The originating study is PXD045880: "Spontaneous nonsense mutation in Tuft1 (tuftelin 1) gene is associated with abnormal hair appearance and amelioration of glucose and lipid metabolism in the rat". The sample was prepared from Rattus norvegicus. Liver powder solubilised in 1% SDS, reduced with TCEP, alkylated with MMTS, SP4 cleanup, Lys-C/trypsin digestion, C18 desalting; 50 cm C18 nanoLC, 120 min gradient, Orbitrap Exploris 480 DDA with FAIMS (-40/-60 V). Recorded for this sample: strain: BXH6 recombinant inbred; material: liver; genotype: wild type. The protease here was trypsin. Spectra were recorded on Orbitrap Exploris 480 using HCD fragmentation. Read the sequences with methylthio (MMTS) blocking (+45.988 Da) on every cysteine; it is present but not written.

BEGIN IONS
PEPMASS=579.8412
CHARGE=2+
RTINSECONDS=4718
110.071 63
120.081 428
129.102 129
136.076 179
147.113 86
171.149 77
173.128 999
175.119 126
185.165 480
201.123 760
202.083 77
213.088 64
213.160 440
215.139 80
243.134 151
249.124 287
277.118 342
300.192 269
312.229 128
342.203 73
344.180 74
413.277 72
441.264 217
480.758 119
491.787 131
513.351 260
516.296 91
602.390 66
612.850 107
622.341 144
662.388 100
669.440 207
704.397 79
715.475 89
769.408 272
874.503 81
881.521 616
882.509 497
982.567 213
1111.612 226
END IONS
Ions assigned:
147.113 → y1 +K
602.390 → y6
715.475 → y7 +L
202.083 → b2 +SN
129.102 → y1-H2O
Peptide candidates:
1. SNELLLLTAGK | strong
PTMs: none; Elemental formula: C51H91N13O17; Precursor error: +1.9 ppm; Matched intensity: 5%; Source protein: Similar to CG31122-PA (Predicted) (C9h2orf69, A6IP35); Neutral mass: 1157.668 Da; Residues the ladder does not order: S1-N2, E3-L4, L6-G10
Looks chimeric with: TVVIVIETPDGVPIKR (3+), giving y1 175.119, b2 201.123, b3 300.192, b4 413.277, y4 513.351, y6 669.440, y8 881.521, y9 982.567, y10 1111.612